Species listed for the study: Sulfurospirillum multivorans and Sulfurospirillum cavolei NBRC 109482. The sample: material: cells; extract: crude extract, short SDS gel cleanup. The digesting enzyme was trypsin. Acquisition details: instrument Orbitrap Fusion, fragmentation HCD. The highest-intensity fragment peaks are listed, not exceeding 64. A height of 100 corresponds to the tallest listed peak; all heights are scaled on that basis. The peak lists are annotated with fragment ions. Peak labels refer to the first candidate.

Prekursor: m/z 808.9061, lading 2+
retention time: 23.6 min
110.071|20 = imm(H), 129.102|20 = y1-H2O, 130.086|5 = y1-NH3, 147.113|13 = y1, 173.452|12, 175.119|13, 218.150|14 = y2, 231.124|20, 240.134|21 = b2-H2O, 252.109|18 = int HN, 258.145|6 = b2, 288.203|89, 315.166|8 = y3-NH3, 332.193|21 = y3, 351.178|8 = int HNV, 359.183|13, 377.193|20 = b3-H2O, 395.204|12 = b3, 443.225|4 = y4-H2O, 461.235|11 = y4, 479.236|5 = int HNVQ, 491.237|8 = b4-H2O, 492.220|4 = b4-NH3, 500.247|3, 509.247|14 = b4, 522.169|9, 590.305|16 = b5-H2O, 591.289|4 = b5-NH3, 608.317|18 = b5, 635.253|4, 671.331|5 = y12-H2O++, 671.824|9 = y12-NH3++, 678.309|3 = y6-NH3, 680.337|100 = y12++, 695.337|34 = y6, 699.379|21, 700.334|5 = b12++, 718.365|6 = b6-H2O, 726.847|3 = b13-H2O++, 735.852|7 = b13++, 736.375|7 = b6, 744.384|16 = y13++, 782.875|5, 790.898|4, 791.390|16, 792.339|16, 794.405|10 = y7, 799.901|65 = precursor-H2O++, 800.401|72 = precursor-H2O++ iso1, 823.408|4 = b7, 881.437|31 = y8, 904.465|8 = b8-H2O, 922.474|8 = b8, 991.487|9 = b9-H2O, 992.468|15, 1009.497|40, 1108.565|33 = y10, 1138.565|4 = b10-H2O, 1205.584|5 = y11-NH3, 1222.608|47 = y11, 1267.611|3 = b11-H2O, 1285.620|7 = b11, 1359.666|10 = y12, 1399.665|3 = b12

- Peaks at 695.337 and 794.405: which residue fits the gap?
  The observed gap, 99.068, agrees with the residue mass of valine (V), 99.068.

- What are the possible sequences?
  1. EKHNVQSVSFENAK, probability 99%

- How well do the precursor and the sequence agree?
  theoretical_mz=808.9050; error=+1.4 ppm.

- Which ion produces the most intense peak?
  The ion y12++ accounts for m/z 680.337: the last 12 residues (HNVQSVSFENAK), charge 2+.

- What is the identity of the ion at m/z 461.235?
  The ion y4 accounts for m/z 461.235: the last 4 residues (ENAK), charge 1+.